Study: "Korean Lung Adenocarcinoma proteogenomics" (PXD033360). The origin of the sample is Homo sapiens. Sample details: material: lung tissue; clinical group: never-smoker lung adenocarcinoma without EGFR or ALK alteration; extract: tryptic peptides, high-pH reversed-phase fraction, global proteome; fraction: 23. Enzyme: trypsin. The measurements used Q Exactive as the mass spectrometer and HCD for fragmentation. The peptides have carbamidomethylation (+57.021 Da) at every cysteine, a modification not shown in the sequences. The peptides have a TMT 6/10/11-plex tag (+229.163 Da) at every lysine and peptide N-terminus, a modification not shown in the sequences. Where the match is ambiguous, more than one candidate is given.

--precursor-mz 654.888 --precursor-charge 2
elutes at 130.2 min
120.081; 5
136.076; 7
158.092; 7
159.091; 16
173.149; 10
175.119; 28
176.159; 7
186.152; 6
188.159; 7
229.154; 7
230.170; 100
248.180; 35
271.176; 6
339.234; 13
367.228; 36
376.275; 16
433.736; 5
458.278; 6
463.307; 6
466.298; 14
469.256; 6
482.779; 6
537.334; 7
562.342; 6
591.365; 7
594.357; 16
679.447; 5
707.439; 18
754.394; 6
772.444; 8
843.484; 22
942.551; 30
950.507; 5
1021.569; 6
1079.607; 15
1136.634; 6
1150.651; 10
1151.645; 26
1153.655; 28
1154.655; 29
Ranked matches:
- HVAGLWAGLR 0.99
Modifications: only the fixed ones; Matched intensity: 56%; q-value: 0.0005; Species: Homo sapiens; Order taken from the database: W6-A7
Fragment assignments:
175.119,y1
772.444,y7
843.484,y8
942.551,y9
367.228,b1
466.298,b2
537.334,b3
594.357,b4
707.439,b5
482.779,b7(2+)
1021.569,b8
158.092,y1-NH3
271.176,y2-NH3
339.234,a1
679.447,a5
159.091,imm. W
230.170,intact tag